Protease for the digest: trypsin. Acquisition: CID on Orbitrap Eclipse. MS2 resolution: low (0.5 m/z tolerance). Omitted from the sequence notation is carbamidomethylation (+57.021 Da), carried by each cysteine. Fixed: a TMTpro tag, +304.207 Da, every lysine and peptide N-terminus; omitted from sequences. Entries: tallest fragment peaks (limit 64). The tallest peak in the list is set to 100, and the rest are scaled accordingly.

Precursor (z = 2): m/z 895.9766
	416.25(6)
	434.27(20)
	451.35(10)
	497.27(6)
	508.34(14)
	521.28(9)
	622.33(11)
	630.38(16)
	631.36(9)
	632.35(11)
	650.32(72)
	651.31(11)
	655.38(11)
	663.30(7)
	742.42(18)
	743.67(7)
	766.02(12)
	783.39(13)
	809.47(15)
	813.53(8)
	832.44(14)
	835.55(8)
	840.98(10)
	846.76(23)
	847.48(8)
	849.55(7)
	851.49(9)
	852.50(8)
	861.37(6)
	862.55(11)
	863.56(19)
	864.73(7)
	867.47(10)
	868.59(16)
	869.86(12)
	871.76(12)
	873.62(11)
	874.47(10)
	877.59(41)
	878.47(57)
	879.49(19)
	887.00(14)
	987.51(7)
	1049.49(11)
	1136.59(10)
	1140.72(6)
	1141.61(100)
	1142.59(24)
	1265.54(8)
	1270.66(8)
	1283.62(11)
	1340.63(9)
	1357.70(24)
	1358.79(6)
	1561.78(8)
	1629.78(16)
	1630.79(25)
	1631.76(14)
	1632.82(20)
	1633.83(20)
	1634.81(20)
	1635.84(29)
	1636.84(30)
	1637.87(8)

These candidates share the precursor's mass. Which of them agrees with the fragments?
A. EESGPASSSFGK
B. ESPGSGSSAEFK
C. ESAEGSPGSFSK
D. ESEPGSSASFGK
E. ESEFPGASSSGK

Answer: D, ESEPGSSASFGK. Matched b and y ions per candidate: 13 for A, 6 for B, 6 for C, 16 for D and 10 for E.

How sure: 99%
Peaks accounted for: b(1) = 434.27, y(1) = 451.35, y(2) = 508.34, b(2) = 521.28, a(3) = 622.33, b(3)-H2O = 632.35, b(3) = 650.32, b(3) iso1 = 651.31, y(3) = 655.38, y(4) = 742.42, y(5) = 813.53, precursor-H2O^2+ = 887.00, y(7) = 987.51, b(8) = 1049.49, b(9) = 1136.59, y(9) = 1141.61, y(9) iso1 = 1142.59, b(10)-H2O = 1265.54, y(10) = 1270.66, b(10) = 1283.62, b(11) = 1340.63, y(11) = 1357.70, y(11) iso1 = 1358.79